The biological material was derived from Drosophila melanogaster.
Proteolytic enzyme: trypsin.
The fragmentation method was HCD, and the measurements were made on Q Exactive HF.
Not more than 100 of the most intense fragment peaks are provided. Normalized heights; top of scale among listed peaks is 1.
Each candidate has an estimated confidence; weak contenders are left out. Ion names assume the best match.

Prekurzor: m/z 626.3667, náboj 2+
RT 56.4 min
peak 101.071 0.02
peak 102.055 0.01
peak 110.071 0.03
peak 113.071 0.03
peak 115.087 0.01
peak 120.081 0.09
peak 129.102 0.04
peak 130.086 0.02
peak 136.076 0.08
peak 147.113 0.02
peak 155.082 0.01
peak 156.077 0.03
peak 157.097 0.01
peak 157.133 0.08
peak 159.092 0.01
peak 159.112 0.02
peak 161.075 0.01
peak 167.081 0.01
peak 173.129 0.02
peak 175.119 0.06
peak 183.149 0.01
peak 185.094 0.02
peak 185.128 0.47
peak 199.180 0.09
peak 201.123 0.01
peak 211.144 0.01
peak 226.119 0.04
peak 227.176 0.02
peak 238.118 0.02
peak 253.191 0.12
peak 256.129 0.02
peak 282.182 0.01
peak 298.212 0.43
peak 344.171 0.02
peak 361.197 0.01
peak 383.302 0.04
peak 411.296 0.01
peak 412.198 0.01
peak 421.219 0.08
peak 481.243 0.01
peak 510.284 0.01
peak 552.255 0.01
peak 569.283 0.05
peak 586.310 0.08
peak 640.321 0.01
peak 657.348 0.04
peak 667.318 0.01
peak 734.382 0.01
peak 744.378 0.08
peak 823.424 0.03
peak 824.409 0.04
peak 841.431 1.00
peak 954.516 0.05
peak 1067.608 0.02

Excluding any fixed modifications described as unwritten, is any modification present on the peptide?
No, there is none to report.

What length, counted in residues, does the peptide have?
Peptide length = 11 residues.

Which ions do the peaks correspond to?
175.119 y1 +R | 361.197 y2 +W | 586.310 y4 +PQ | 657.348 y5 +A | 744.378 y6 +S | 841.431 y7 +P | 421.219 y7++ | 954.516 y8 +I | 1067.608 y9 +L | 185.128 b2 +LA | 298.212 b3 +L | 411.296 b4 +I | 344.171 y2-NH3 | 569.283 y4-NH3 | 640.321 y5-NH3 | 823.424 y7-H2O | 824.409 y7-NH3 | 157.133 a2 | 383.302 a4 | 157.097 internal PS-CO | 167.081 internal PS-H2O | 183.149 internal IP-CO | 185.094 internal PS | 199.180 internal LI-CO | 211.144 internal IP | 226.119 internal PQ | 227.176 internal LI | 238.118 internal PSA-H2O | 256.129 internal PSA | 412.198 internal PQW | 481.243 internal PSAPQ | 667.318 internal PSAPQW | 101.071 immonium Q | 159.092 immonium W

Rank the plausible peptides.
LALIPSAPQWR - 99%